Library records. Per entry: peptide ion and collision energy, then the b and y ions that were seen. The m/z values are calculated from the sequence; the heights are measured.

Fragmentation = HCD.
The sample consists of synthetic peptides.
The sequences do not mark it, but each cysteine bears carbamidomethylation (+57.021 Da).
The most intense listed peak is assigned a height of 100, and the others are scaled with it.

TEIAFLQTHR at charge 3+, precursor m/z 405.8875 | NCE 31
156.593  2 y2++,
175.119  39 y1,
207.116  2 y3++,
231.098  69 b2,
271.146  3 y4++,
312.178  20 y2,
327.688  17 y5++,
344.182  9 b3,
401.222  22 y6++,
413.226  62 y3,
415.219  8 b4,
436.741  18 y7++,
493.283  3 y8++,
541.284  100 y4,
562.287  2 b5,
654.368  81 y5,
801.437  52 y6,
803.430  2 b7,
872.474  44 y7

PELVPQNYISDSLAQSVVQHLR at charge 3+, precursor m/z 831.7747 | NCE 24
175.119  2 y1,
227.103  13 b2,
288.203  1 y2,
340.187  37 b3,
425.262  3 y3,
439.255  40 b4,
483.778  2 y8++,
519.296  2 y9++,
553.320  4 y4,
652.389  5 y5,
720.384  2 y13++,
751.457  3 y6,
778.409  1 b7,
838.489  5 y7,
858.457  2 y15++,
915.479  3 y16++,
941.473  2 b8,
966.548  5 y8,
979.508  1 y17++,
1028.035  100 y18++,
1037.585  4 y9,
1054.557  2 b9,
1077.569  6 y19++,
1134.111  6 y20++,
1237.701  1 y11,
1439.760  2 y13,
1527.769  1 b14

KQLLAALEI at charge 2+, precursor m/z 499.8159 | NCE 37
132.102  92 y1,
257.161  12 b2,
261.145  6 y2,
370.245  22 b3,
483.329  17 b4,
554.366  35 b5,
625.403  100 b6,
738.487  34 b7,
867.530  9 b8

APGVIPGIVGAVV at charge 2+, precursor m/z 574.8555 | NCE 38
118.086  32 y1,
169.097  4 b2,
217.155  44 y2,
226.119  9 b3,
325.187  40 b4,
438.271  55 b5,
592.345  37 b7,
705.429  100 b8,
711.440  4 y8,
804.498  7 b9,
861.519  58 b10,
932.556  34 b11

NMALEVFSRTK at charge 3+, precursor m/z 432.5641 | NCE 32
147.113  8 y1,
246.091  16 b2,
248.160  3 y2,
317.128  10 b3,
319.685  14 y5++,
369.219  16 y6++,
430.212  2 b4,
433.740  20 y7++,
490.282  87 y8++,
491.294  57 y4,
525.801  100 y9++,
591.321  50 y10++,
638.362  89 y5,
737.430  56 y6,
866.473  41 y7,
979.557  28 y8,
1050.594  9 y9

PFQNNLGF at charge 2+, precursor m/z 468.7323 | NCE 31
166.086  100 y1,
223.108  60 y2,
245.128  19 b2,
373.187  30 b3,
487.230  16 b4,
601.273  46 b5,
714.357  15 b6

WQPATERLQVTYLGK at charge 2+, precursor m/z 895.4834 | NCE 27
147.113  11 y1,
204.134  29 y2,
315.145  52 b2,
317.218  17 y3,
480.282  10 y4,
581.329  15 y5,
680.398  10 y6,
738.414  100 y13++,
1473.749  15 b12,
1475.822  77 y13,
1586.833  17 b13

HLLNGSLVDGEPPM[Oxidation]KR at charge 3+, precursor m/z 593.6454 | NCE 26
175.119  6 y1,
251.150  47 b2,
322.681  83 y5++,
368.211  6 b7++,
415.713  22 y7++,
417.745  19 b8++,
473.227  18 y8++,
522.761  7 y9++,
535.299  8 b5,
547.302  16 y4,
579.303  8 y10++,
622.331  29 b6,
644.355  100 y5,
708.351  23 y13++,
735.415  67 b7,
764.893  87 y14++,
821.435  20 y15++,
830.419  21 y7,
834.483  27 b8,
945.446  53 y8,
949.510  10 b9,
1006.532  10 b10,
1135.574  31 b11